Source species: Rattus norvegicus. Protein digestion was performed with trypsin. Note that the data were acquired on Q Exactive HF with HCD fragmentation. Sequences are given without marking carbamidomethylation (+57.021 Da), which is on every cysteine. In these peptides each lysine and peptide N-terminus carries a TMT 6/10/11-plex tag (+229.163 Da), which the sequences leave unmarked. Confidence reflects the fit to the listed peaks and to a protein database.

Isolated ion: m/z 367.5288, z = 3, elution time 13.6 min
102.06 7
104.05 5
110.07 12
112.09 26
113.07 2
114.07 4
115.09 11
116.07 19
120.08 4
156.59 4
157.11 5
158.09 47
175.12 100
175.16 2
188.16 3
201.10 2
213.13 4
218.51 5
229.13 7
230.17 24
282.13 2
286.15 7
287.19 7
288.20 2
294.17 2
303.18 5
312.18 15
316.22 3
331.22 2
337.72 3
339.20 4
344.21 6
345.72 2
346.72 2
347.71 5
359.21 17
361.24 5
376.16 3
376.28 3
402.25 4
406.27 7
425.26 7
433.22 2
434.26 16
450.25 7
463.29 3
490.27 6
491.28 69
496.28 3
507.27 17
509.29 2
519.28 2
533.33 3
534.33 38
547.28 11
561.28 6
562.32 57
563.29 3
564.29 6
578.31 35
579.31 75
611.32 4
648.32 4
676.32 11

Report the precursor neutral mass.
Take the m/z, subtract 1.00728, multiply what remains by 3, and you get 1099.565 Da.

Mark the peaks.
y1 +R at 175.12, y2 +H at 312.18, y2 2+ at 156.59, y3 +I at 425.26, y3 2+ at 213.13, y5 +GE at 611.32, b1 +E at 359.21, b3 +MG at 547.28, b4 +E at 676.32, y1-H2O at 157.11, y1-NH3 at 158.09, a1 at 331.22, a3 at 519.28, a4 at 648.32, E immonium at 102.06, M immonium at 104.05, H immonium at 110.07, R-NH3 immonium at 112.09, cleaved tag at 230.17

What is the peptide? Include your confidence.
EMGEIHR
How sure: 99%
Runners-up: -

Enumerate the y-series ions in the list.
y1, y2, y3 and y5.

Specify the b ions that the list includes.
b1, b3 and b4.